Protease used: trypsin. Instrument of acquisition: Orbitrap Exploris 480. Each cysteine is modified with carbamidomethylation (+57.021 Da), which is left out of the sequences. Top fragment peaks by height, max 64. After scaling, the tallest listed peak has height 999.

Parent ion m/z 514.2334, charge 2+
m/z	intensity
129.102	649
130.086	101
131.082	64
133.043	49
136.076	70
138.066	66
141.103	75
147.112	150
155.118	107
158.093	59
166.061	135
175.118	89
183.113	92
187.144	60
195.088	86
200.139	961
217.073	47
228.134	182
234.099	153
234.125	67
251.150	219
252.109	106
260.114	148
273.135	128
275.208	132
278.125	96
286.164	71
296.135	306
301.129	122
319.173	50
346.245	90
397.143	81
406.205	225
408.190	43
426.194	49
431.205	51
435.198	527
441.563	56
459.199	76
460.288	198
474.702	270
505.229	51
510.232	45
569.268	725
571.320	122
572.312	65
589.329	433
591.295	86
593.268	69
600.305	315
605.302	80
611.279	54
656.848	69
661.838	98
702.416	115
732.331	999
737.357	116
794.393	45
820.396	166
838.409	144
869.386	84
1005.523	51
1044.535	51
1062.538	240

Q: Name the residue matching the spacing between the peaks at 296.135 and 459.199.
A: The step is 163.064; tyrosine (Y) has residue mass 163.063 and matches it.

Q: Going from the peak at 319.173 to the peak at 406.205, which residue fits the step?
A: Difference 87.032, in line with serine (S) (residue mass 87.032).

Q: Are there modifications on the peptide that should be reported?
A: No modification to report.

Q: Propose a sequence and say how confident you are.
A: GTHYYSSGR (confidence 0.99)

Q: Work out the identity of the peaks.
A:
732.331 → y6
569.268 → y5
435.198 → y7^2
296.135 → b3
406.205 → y4
278.125 → b3-18
175.118 → y1
869.386 → y7
459.199 → b4
136.076 → imm. Y
131.082 → a2
158.093 → y1-17
505.229 → prec-18^2
431.205 → a4
319.173 → y3
426.194 → y7-18^2

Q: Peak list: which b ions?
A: b3 and b4.